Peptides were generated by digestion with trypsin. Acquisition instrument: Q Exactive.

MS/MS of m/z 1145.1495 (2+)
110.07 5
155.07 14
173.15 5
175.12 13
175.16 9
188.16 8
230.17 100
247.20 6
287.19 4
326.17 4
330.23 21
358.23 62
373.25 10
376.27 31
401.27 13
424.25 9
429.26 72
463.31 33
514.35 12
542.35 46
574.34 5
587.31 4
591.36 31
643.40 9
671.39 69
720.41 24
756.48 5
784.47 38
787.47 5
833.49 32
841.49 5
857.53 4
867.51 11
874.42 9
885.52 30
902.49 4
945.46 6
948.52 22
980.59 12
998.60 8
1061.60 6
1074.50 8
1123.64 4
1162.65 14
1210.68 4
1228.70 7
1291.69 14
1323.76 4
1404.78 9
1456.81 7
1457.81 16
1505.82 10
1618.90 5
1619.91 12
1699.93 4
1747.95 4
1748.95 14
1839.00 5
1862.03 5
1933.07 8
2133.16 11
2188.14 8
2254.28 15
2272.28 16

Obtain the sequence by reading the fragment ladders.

Precursor m/z 1145.1495 at 2+ works out to 2288.284 Da neutral mass.

y ladder (C-terminus first), start = water + proton (19.018):
y1 376.27: +357.25 = K(+229.16)
y2 463.31: +87.04 = S
y3 591.36: +128.05 = Q
y4 720.41: +129.05 = E
y5 833.49: +113.08 = L/I
y6 948.52: +115.03 = D
y7 1061.60: +113.08 = L/I
y8 1162.65: +101.05 = T
y9 1291.69: +129.04 = E
y10 1404.78: +113.09 = L/I
y11 1505.82: +101.04 = T
y12 1618.90: +113.08 = L/I
y13 1747.95: +129.05 = E
What remains between the final y ion and the whole peptide (MH+)? 541.34 = a gap of unknown composition

b series, N-terminal end first, starting from the mass of a proton (1.007):
b1 358.23: +357.22 = Q with the terminal +229.16
b2 429.26: +71.03 = A
b3 542.35: +113.09 = L/I
b4 671.39: +129.04 = E
b5 784.47: +113.08 = L/I
b6 885.52: +101.05 = T
b7 998.60: +113.08 = L/I
b9 1228.70: +230.10 = perhaps E + T, or M + V (order unknown)
b11 1456.81: +228.11 = perhaps D + L/I, or E + V, or M + P (order unknown)

Calculated mass 2288.288 Da; matched peptide [TMT6plex]-QAIELTIETIDIEQSK[TMT6plex]. Note that the steps do not separate L from I.

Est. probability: 0.99
Fragment annotation:
m/z 230.17: whole tag
m/z 330.23: a1
m/z 358.23: b1
m/z 376.27: y1
m/z 401.27: a2
m/z 429.26: b2
m/z 463.31: y2
m/z 514.35: a3
m/z 542.35: b3
m/z 574.34: y3-NH3
m/z 591.36: y3
m/z 643.40: a4
m/z 671.39: b4
m/z 720.41: y4
m/z 756.48: a5
m/z 784.47: b5
m/z 833.49: y5
m/z 857.53: a6
m/z 867.51: b6-H2O
m/z 885.52: b6
m/z 948.52: y6
m/z 980.59: b7-H2O
m/z 998.60: b7
m/z 1061.60: y7
m/z 1162.65: y8
m/z 1210.68: b9-H2O
m/z 1228.70: b9
m/z 1291.69: y9
m/z 1323.76: b10-H2O
m/z 1404.78: y10
m/z 1456.81: b11
m/z 1505.82: y11
m/z 1618.90: y12
m/z 1747.95: y13